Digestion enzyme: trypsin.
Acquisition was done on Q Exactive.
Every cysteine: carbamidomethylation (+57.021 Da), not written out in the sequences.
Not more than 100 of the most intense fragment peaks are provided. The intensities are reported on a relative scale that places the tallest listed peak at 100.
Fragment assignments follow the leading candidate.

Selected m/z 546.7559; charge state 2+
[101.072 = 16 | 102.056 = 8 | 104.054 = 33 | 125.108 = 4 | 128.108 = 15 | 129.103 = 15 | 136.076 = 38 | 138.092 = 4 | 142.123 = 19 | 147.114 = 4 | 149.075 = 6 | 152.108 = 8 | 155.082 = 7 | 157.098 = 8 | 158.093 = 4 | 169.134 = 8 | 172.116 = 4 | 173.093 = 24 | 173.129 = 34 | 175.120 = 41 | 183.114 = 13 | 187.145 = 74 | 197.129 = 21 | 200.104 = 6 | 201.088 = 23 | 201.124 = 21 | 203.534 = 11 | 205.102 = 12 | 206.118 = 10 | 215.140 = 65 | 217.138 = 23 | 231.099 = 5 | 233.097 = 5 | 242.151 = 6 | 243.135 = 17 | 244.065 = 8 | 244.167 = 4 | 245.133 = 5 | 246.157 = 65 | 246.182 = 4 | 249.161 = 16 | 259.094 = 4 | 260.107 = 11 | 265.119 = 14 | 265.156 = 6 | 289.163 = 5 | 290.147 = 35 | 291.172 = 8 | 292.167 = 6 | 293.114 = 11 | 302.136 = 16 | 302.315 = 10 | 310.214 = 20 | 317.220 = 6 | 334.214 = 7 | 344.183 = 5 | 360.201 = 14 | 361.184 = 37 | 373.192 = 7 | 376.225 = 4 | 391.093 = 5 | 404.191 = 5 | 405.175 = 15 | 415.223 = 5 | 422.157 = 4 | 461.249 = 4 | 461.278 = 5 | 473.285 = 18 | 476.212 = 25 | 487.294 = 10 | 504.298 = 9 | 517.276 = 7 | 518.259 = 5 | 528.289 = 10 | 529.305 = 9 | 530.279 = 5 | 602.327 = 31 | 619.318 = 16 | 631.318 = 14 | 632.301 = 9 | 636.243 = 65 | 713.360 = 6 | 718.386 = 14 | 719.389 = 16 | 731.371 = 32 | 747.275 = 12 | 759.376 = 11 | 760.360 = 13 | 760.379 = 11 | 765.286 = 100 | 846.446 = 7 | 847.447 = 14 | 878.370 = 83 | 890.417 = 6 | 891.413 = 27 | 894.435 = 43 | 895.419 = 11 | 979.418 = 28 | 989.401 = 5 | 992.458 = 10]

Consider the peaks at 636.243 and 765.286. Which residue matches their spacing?
gap=129.043; residue=glutamate (E); residue mass=129.043

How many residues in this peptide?
It contains 9 residues.

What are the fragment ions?
175.120	y1
246.157	y2
361.184	y3
476.212	y4
636.243	y5
765.286	y6
878.370	y7
979.418	y8
215.140	b2
158.093	y1-NH3
747.275	y6-H2O
197.129	b2-H2O
310.214	b3-H2O
187.145	a2
344.183	internal-TIE
391.093	internal-CN(deam)D
102.056	immonium E

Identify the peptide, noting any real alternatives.
LTIECN(deam)DAR (firm, 99%)

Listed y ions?
y1, y2, y3, y4, y5, y6, y7 and y8.

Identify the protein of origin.
NACHT domain-containing protein (LOC100301263, G3N2C1), residues 918 to 926.

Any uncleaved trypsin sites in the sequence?
Missed sites: 0.